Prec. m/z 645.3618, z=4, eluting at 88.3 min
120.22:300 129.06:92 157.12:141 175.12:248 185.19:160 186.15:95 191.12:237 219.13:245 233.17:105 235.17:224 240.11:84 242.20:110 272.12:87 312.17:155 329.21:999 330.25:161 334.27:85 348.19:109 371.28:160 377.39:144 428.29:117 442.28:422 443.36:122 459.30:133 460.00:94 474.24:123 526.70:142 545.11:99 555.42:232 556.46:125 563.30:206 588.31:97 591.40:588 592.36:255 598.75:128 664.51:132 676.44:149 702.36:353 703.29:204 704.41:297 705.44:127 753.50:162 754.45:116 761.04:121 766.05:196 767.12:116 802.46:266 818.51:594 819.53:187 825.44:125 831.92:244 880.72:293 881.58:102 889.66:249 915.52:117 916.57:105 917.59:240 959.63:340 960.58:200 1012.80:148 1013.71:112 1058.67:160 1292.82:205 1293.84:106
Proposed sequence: RVDGYLNVLQQPHVGTVFLIPGR 99%
Mods: none
Molecular formula: C118H188N34O31
Precursor error: +0.0 ppm
Share of listed intensity explained: 63%
Bond coverage: 16 of 22
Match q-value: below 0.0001
Source protein: Phosphohydrolase (MSMEG_1061, A0QRB9)
Residues: 85-107
Protein's organism: Mycolicibacterium smegmatis
Residues whose order the peaks leave open: R1-D3, L9-Q11, G15-T16, P21-G22
Fragment matches: immonium F at 120.22; y1-H2O at 157.12; y1 at 175.12; y3-NH3 at 312.17; y3 at 329.21; b3 at 371.28; b4 at 428.29; y4 at 442.28; y4+i at 443.36; b8^2 at 459.30; y5 at 555.42; a5 at 563.30; b5 at 591.40; b5+i at 592.36; y11^2 at 598.75; a6 at 676.44; y6 at 702.36; y6+i at 703.29; b6 at 704.41; b6+i at 705.44; b13^2 at 761.04; b7 at 818.51; b7+i at 819.53; b16^2 at 889.66; b8 at 917.59; y9 at 959.63; y9+i at 960.58; b18^2 at 1012.80; y10 at 1058.67; y12 at 1292.82; y12+i at 1293.84

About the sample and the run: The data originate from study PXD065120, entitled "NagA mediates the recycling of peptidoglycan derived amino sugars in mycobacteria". The biological material was derived from Mycolicibacterium smegmatis. Recorded for this sample: material: whole cells; medium: Middlebrook 7H9; time: mid-exponential phase (OD600 0.8); genotype: wild type. Enzyme used for proteolysis: trypsin. What were the spectra measured on? Orbitrap Fusion. Expect fragment mass errors of up to 0.5 m/z.